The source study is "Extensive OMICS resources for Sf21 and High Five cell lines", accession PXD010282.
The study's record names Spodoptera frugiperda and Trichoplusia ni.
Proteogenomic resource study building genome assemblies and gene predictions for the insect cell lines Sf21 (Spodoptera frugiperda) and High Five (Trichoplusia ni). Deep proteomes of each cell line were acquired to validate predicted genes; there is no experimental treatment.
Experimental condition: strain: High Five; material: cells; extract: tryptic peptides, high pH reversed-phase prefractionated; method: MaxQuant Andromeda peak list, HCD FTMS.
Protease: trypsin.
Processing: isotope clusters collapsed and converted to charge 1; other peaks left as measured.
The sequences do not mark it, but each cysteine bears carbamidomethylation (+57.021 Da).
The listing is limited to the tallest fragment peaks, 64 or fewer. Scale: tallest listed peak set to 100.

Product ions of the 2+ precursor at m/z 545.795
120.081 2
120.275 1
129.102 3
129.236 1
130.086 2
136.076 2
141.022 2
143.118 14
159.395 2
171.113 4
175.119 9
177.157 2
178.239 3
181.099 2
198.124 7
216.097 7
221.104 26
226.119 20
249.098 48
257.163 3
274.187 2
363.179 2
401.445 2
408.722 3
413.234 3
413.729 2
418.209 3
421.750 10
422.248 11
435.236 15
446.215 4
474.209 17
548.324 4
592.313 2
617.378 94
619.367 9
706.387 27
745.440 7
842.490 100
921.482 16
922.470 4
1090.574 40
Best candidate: (-17.03)-QHPQPFVVR
Reliability: 0.99
Theoretical neutral mass: 1089.5720 Da
Taxon: Trichoplusia ni
Measured neutral mass: 1089.575 Da
Peak assignments: 175.119 = y1, 274.187 = y2, 617.378 = y5, 745.440 = y6, 842.490 = y7, 421.750 = y7++, 249.098 = b2, 474.209 = b4, 257.163 = y2-NH3, 413.234 = y7-NH3++, 221.104 = a2, 446.215 = a4, 1090.574 = precursor, 198.124 = internal PQ-CO, 226.119 = internal PQ, 363.179 = internal HPQ, 120.081 = immonium F